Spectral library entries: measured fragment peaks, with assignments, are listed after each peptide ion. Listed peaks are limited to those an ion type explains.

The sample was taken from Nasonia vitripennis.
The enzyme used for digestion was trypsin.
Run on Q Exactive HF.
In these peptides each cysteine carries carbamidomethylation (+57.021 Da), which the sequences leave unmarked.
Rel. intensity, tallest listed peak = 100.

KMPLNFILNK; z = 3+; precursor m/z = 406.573
86.097 / 100% imm L/I
87.056 / 13% imm N
104.053 / 24% imm M
120.081 / 83% imm F
129.102 / 52% y1-H2O
130.086 / 15% y1-NH3
147.112 / 40% y1
183.149 / 6% PL-CO internal
199.180 / 20% IL-CO internal
211.143 / 5% PL internal
227.175 / 7% IL internal
228.133 / 8% LN internal
244.128 / 10% y2-NH3
260.141 / 7% b2
261.156 / 40% y2
325.186 / 12% PLN internal
357.196 / 7% b3
374.238 / 52% y3
453.249 / 5% b4-NH3
470.277 / 9% b4
472.252 / 8% PLNF internal
487.321 / 20% y4
567.294 / 14% b5-NH3
584.319 / 7% b5
634.390 / 7% y5
714.360 / 6% b6-NH3
731.388 / 8% b6
Reliability: very high, 99%

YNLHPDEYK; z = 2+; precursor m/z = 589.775
84.045 / 10% imm E-H2O
84.081 / 43% imm K-NH3
86.097 / 50% imm L/I
102.055 / 27% imm E
110.072 / 52% imm H
129.102 / 100% y1-H2O
130.086 / 34% y1-NH3
136.076 / 82% imm Y
147.113 / 70% y1
260.105 / 11% b2-H2O
278.114 / 33% b2
310.176 / 27% y2
508.238 / 8% y8²⁺
528.259 / 9% b4
580.775 / 10% precursor-H2O²⁺
651.299 / 58% y5
788.351 / 14% y6
869.374 / 9% b7
901.433 / 10% y7
Reliability: very high, 99%